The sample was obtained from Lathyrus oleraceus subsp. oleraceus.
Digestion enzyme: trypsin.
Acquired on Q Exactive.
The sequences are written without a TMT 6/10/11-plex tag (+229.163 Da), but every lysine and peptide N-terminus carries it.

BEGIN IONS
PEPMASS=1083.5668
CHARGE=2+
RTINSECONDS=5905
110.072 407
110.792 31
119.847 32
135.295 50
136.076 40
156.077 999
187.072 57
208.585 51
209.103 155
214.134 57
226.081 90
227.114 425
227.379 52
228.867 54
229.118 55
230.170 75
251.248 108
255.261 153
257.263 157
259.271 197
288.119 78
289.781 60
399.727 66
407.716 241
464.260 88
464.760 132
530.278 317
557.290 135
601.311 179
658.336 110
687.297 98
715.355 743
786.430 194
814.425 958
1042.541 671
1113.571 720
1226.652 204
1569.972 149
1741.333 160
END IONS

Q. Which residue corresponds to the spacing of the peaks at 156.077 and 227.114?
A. Measured gap 71.037 versus residue mass 71.037: a match to alanine (A).

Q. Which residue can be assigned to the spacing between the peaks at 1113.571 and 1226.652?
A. The residue mass of leucine or isoleucine (L/I) is 113.084, which matches the gap of 113.081.

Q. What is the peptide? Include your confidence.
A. GQDAGGVLDAIGETIAEIAH - 0.99

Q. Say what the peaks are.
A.
156.08: y1
814.43: b7
715.36: b6
1113.57: b10
1042.54: b9
227.11: y2
110.07: Imm-H
530.28: b3
1226.65: b11
786.43: a7
601.31: b4
209.10: y2-H2O
658.34: b5
288.12: int GET
230.17: tag ion
187.07: int DA
229.12: int LD

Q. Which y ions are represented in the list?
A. y1 and y2.

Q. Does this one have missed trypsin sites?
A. Zero.